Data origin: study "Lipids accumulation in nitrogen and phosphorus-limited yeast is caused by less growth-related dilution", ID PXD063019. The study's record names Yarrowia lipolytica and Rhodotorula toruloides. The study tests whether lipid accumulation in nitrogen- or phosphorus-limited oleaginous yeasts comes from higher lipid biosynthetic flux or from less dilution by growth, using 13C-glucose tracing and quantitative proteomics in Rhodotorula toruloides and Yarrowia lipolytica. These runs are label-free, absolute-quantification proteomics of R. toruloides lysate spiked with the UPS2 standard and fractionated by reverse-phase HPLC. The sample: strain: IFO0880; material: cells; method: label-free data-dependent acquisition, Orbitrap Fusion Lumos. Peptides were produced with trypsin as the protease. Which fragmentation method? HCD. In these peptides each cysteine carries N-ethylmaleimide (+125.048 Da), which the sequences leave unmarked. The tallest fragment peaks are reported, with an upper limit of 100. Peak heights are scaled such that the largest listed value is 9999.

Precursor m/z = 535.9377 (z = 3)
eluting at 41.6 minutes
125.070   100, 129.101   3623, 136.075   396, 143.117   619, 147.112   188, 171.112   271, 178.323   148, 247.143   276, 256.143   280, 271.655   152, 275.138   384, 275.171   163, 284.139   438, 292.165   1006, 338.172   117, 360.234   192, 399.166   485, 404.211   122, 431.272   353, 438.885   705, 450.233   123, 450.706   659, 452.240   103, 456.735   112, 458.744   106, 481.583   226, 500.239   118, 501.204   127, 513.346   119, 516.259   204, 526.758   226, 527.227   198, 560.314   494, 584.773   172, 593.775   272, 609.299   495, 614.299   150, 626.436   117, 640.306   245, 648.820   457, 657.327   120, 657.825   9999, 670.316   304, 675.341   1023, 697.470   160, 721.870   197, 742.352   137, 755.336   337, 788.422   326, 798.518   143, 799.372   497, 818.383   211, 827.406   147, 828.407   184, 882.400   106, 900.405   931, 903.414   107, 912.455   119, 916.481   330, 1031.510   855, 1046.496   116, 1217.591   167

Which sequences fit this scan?
YKPWDQLDEAGRK (prob. 99%)

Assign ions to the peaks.
657.83 -> y11^2+ | 129.10 -> y1-H2O | 675.34 -> y6 | 292.17 -> b2 | 1031.51 -> y9 | 438.89 -> y11^3+ | 609.30 -> y10^2+ | 560.31 -> y5 | 399.17 -> int PWD | 648.82 -> y11-H2O^2+ | 284.14 -> int PW | 136.08 -> Imm-Y | 275.14 -> b2-NH3 | 431.27 -> y4 | 755.34 -> int PWDQLD | 916.48 -> y8 | 788.42 -> y7 | 256.14 -> int PW-CO | 640.31 -> int PWDQL | 481.58 -> y12^3+ | 818.38 -> b6 | 516.26 -> y9^2+ | 527.23 -> int PWDQ | 721.87 -> y12^2+ | 360.23 -> y3 | 147.11 -> y1 | 1217.59 -> y10 | 271.66 -> y5-H2O^2+ | 450.23 -> y8-NH3^2+ | 657.33 -> y6-H2O | 338.17 -> y6^2+ | 1046.50 -> b8 | 458.74 -> y8^2+